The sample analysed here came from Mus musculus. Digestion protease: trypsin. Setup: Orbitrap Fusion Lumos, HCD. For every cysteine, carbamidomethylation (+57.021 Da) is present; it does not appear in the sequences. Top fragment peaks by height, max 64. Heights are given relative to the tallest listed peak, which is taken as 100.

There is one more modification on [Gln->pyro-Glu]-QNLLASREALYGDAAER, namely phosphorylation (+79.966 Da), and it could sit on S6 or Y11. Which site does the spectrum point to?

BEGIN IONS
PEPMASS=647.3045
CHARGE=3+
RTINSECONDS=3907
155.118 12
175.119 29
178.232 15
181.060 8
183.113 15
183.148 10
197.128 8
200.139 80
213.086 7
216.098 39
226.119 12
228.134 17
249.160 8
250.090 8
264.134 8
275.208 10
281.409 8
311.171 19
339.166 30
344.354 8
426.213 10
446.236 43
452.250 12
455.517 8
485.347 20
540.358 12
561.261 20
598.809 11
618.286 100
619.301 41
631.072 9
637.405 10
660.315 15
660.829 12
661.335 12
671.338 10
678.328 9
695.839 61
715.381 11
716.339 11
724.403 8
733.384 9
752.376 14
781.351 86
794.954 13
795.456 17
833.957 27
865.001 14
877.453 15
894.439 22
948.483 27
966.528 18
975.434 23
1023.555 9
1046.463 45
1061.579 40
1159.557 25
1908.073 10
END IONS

The position is S6, as in [Gln->pyro-Glu]-QNLLAS[Phospho]REALYGDAAER. Fits S6, not Y11: y_7 at 781.351, b_9 at 1046.463 and b_10 at 1159.557.

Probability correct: 0.99
Ions assigned: 175.119 y_1 | 200.139 internal-NL-CO | 228.134 internal-NL | 311.171 a_3 | 339.166 b_3 | 446.236 y_4 | 452.250 b_4 | 561.261 y_5 | 618.286 y_6 | 660.315 y_12-H3PO4^2 | 695.839 y_13-H3PO4^2 | 752.376 y_14-H3PO4^2 | 781.351 y_7 | 877.453 b_8-H3PO4 | 894.439 y_8 | 948.483 b_9-H3PO4 | 975.434 b_8 | 1046.463 b_9 | 1061.579 b_10-H3PO4 | 1159.557 b_10